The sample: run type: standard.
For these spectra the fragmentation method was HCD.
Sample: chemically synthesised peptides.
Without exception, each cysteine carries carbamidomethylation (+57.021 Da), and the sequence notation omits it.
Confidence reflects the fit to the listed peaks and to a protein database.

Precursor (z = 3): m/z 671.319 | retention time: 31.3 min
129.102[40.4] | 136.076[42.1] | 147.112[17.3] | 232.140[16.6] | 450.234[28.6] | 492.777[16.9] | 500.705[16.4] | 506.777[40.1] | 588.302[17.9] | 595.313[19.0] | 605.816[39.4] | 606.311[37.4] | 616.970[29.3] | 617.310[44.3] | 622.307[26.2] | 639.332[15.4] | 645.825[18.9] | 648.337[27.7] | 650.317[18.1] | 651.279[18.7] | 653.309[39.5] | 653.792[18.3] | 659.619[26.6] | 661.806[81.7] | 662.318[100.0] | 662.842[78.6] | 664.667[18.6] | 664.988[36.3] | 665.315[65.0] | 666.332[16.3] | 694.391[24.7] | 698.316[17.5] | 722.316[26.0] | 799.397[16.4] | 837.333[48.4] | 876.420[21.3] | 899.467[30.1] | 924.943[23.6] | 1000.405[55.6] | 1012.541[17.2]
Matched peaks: 665.32 -> p-H2O^3+, 1000.41 -> y8, 837.33 -> y7, 136.08 -> Y immonium, 129.10 -> y1-H2O, 506.78 -> b9^2+, 899.47 -> b8, 450.23 -> b8^2+, 722.32 -> y6, 924.94 -> y16^2+, 876.42 -> y15^2+, 645.83 -> b11^2+, 651.28 -> y5, 588.30 -> b10^2+, 698.32 -> y12^2+, 147.11 -> y1, 1012.54 -> b9, 500.71 -> y8^2+
Top candidate: YPDKLPGQIYDADTQCK, probability 0.99
Mods: only the fixed ones
Elemental formula: C88H134N22O30S
Calculated monoisotopic mass: 2010.9357 Da
Share of listed intensity explained: 42%
Bonds covered: 9 of 16